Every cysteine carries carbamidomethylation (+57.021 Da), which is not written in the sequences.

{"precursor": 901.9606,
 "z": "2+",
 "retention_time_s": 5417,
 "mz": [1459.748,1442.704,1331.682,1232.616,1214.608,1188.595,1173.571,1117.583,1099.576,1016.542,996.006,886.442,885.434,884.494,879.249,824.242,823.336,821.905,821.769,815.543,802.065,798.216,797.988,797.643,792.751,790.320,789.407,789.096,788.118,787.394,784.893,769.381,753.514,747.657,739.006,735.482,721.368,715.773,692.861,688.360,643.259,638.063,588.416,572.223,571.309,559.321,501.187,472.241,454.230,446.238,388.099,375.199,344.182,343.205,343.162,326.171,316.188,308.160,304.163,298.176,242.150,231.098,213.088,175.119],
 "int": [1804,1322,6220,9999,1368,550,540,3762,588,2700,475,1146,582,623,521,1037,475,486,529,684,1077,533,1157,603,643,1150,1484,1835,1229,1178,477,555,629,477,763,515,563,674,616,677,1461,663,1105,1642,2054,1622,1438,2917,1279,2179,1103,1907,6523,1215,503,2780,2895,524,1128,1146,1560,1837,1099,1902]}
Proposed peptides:
* [Formyl]-TTLQVDTLNTELAAER, 80%
* T[Formyl]TLQVDTLNTELAAER, 5%
* TT[Formyl]LQVDTLNTELAAER, 5%
Taxon: Mus musculus
Labelled peaks (first sequence): 175.119: y1 | 304.163: y2 | 375.199: y3 | 446.238: y4 | 559.321: y5 | 688.360: y6 | 789.407: y7 | 1016.542: y9 | 1117.583: y10 | 1232.616: y11 | 1331.682: y12 | 1459.748: y13 | 231.098: b2 | 344.182: b3 | 472.241: b4 | 571.309: b5 | 787.394: b7 | 885.434: y8-H2O | 1099.576: y10-H2O | 1214.608: y11-H2O | 1442.704: y13-NH3 | 721.368: y13-H2O²⁺ | 213.088: b2-H2O | 326.171: b3-H2O | 454.230: b4-H2O | 769.381: b7-H2O | 316.188: a3 | 242.150: internal-LQ | 343.162: internal-QVD

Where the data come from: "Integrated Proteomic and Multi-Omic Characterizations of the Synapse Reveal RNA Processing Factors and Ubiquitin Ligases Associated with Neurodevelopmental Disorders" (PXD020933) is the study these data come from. The study's record names Homo sapiens and Mus musculus. Recorded for this sample: material: cortex; genotype: wild type; treatment: immunoprecipitation with anti-CUL3; time: adult; extract: immunoprecipitate. The sample was digested using trypsin. For these measurements the instrument was Q Exactive and fragmentation was done by HCD.